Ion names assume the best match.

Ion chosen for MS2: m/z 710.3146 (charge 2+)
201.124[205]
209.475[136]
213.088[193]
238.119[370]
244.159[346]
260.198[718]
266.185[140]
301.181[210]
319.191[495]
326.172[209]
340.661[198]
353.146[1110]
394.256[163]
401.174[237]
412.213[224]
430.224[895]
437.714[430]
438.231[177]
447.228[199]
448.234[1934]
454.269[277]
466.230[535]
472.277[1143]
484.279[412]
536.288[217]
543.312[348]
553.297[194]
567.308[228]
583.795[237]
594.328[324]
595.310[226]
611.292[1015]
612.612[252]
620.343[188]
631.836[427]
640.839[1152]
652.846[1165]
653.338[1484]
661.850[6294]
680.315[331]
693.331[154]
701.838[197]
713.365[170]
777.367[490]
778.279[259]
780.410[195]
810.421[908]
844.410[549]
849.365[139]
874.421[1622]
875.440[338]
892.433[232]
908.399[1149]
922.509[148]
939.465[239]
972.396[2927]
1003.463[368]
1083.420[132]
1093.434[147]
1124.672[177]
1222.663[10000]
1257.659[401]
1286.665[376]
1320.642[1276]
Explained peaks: [(972.396, "y8"), (448.234, "b4"), (874.421, "y8-H3PO4"), (908.399, "y8-CH4SO"), (611.292, "y5"), (430.224, "b4-H2O"), (319.191, "b3"), (777.367, "y7-H3PO4"), (437.714, "y8-H3PO4++"), (1003.463, "y9-H3PO4"), (680.315, "y6-H3PO4"), (301.181, "b3-H2O"), (340.661, "y6-H3PO4++"), (1083.420, "y9-H2O")]
ID: GEK[+4.0251]EPPS[+79.9663]PGM[+15.9949]ER[+6.0201] (very likely)
Modified residues: a SILAC label on K3, phosphorylation on S7, oxidation on M10 and a heavy SILAC label on R12
Elemental formula: C48[13C]6H85[2H]4N16O24PS
Monoisotopic mass: 1418.6146 Da
Precursor mass error: +0.0 ppm
Bonds covered: 3 of 11
Taxon: Homo sapiens
Observed mass: 1418.615 Da
Residues the ladder does not order: G1-K3, P5-S7, P8-R12

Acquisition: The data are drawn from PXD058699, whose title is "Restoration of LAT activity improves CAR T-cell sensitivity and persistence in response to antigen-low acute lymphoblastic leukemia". Source species: Homo sapiens. The sample was digested using trypsin. Acquired on Q Exactive HF-X. Where isotope peaks gave a fragment's charge, it was converted to its singly charged m/z.